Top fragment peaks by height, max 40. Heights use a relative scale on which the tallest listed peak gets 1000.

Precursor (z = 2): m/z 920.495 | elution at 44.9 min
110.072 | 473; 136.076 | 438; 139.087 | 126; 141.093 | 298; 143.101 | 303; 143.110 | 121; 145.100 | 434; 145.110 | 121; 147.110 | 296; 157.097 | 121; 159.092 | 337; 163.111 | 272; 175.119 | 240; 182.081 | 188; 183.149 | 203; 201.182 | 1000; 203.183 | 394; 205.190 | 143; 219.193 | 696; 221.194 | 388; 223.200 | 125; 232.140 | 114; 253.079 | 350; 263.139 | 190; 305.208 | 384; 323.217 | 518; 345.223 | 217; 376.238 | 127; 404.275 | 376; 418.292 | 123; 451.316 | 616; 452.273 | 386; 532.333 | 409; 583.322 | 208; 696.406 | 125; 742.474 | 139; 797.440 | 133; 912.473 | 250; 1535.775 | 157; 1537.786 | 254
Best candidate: (itraq8)-FMLTDYAQDK(itraq8) 99%
Theoretical neutral mass: 1838.9698 Da; Peptide ends: one end was not made by the enzyme
Explained peaks: imm(Y) = 136.076, whole tag = 305.208, y1 = 451.316, b1 = 452.273, b2 = 583.322, b3 = 696.406, b4 = 797.440, b5 = 912.473

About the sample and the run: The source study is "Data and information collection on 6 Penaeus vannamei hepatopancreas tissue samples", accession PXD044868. The origin of the sample is Penaeus vannamei. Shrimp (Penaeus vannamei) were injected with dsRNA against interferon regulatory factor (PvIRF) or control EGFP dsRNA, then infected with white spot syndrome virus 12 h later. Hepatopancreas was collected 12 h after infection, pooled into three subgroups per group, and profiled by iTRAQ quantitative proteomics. Recorded for this sample: material: hepatopancreas; treatment: white spot syndrome virus infection; time: 12 h post infection. The protease used was trypsin. Instrument used: Q Exactive HF.